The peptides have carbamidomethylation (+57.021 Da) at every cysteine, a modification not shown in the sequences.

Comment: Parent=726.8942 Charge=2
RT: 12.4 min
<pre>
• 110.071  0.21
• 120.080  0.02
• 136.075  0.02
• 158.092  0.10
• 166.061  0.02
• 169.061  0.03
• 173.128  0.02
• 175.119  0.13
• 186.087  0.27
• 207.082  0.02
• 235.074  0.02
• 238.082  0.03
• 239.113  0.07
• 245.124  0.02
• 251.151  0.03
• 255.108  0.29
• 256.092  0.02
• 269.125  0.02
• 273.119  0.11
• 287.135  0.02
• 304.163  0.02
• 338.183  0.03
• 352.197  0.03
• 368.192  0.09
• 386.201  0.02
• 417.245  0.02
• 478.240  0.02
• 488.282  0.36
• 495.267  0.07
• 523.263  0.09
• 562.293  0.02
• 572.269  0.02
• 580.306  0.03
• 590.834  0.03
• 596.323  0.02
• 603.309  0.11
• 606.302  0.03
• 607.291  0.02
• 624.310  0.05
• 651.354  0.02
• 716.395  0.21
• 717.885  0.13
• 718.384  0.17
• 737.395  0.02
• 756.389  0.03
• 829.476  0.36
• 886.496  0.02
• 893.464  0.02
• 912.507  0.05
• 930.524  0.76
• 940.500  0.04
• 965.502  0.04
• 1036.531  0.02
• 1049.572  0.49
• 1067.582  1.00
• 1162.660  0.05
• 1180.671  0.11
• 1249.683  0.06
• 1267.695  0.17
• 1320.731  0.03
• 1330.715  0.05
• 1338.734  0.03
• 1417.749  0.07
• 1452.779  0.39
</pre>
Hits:
1. NASIHTLLDALER | firm
Modified residues: none
Elemental formula: C62H105N19O21
Error: +0.4 ppm
Bonds covered: 12 of 12
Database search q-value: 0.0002
Order not shown by the fragments: none
Peaks accounted for: y9 = 1067.58, y8 = 930.52, y9-H2O = 1049.57, precursor = 1452.78, y7 = 829.48, y4 = 488.28, b3-H2O = 255.11, b2 = 186.09, Imm-H = 110.07, y6 = 716.40, y11 = 1267.70, precursor-NH3++ = 718.38, precursor-H2O++ = 717.89, y1 = 175.12, y5 = 603.31, y10 = 1180.67, b3 = 273.12, a2 = 158.09, b4-H2O = 368.19, b5 = 523.26, int HT = 239.11, a5 = 495.27, y11-H2O = 1249.68, y8-H2O = 912.51, b6 = 624.31, y10-H2O = 1162.66, b9 = 965.50, int IH = 251.15, b6-H2O = 606.30, y12 = 1338.73, int SIH = 338.18, y12-H2O = 1320.73, y10++ = 590.83, b2-NH3 = 169.06, int IHT = 352.20, y2-NH3 = 287.14, b10 = 1036.53, b3-NH3 = 256.09, b7 = 737.40, y3 = 417.25, a3 = 245.12, b4 = 386.20, y2 = 304.16

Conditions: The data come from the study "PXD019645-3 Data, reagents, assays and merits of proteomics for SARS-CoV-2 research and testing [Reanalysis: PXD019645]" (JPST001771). Sample conditions: material: cells. Digestion: trypsin. Tandem mass spectra were obtained on Orbitrap Fusion Lumos.